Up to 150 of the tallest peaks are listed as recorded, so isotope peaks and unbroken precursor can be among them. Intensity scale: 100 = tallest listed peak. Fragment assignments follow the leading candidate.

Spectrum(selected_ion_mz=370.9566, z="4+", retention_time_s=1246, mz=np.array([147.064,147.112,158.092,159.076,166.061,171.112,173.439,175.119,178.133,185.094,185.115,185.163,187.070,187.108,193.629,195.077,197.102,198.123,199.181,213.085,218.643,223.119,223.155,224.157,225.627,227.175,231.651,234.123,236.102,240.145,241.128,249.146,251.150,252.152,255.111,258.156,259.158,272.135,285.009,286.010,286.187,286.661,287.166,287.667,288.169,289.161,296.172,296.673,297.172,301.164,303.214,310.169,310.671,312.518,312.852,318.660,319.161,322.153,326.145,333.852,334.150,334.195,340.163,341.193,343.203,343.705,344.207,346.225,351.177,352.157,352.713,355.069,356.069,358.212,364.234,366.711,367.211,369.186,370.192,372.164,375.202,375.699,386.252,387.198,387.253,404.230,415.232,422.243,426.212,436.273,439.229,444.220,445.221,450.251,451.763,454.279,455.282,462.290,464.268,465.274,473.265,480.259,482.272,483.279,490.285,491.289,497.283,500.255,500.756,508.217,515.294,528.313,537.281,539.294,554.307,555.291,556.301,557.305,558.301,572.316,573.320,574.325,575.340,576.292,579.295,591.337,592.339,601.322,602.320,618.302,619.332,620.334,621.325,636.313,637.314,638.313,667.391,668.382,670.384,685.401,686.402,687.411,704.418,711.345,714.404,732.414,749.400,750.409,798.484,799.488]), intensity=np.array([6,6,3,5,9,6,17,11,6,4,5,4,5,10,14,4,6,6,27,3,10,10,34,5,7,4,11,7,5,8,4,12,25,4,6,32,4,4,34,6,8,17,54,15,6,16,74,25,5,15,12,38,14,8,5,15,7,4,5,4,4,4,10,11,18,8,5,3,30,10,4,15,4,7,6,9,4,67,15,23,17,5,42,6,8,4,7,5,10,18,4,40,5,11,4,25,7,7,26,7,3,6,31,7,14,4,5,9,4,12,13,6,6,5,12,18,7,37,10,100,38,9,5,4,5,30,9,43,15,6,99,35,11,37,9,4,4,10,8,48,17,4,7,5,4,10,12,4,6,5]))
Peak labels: 147.112: y1, 303.214: y2, 450.251: y3, 225.627: y3 2+, 579.295: y4, 636.313: y5, 318.660: y5 2+, 749.400: y6, 375.202: y6 2+, 333.852: y8 3+, 213.085: b2, 369.186: b3, 185.094: b3 2+, 482.272: b4, 619.332: b5, 310.169: b5 2+, 732.414: b6, 366.711: b6 2+, 451.763: b8 2+, 286.187: y2-NH3, 386.252: y3-CH4SO, 193.629: y3-CH4SO 2+, 515.294: y4-CH4SO, 572.316: y5-CH4SO, 618.302: y5-H2O, 286.661: y5-CH4SO 2+, 685.401: y6-CH4SO, 343.203: y6-CH4SO 2+, 798.484: y7-CH4SO, 195.077: b2-H2O, 351.177: b3-H2O, 352.157: b3-NH3, 464.268: b4-H2O, 601.322: b5-H2O, 301.164: b5-H2O 2+, 714.404: b6-H2O, 341.193: a3, 454.279: a4, 591.337: a5, 704.418: a6, 364.234: IHI internal, 310.671: b5 2+ iso1, 319.161: y5 2+ iso1, 343.705: y6-CH4SO 2+ iso1, 344.207: y6-CH4SO 2+ iso2, 367.211: b6 2+ iso1, 370.192: b3 iso1, 387.253: y3-CH4SO iso1, 455.282: a4 iso1, 465.274: b4-H2O iso1, 483.279: b4 iso1, 573.320: y5-CH4SO iso1, 574.325: y5-CH4SO iso2, 592.339: a5 iso1, 602.320: b5-H2O iso1, 620.334: b5 iso1, 637.314: y5 iso1, 638.313: y5 iso2, 686.402: y6-CH4SO iso1, 687.411: y6-CH4SO iso2, 750.409: y6 iso1, 799.488: y7-CH4SO iso1
Proposed peptide: [+26.0157]-EGRIHILGEM[+15.9949]RK, likely

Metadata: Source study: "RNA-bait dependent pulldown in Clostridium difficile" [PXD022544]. Source species: Clostridioides difficile 630. Sample conditions: strain: 630; material: cell lysate; extract: RNA-bait pull-down eluate (streptavidin beads). The proteins underwent trypsin digestion. Which instrument and fragmentation? Orbitrap Fusion and HCD.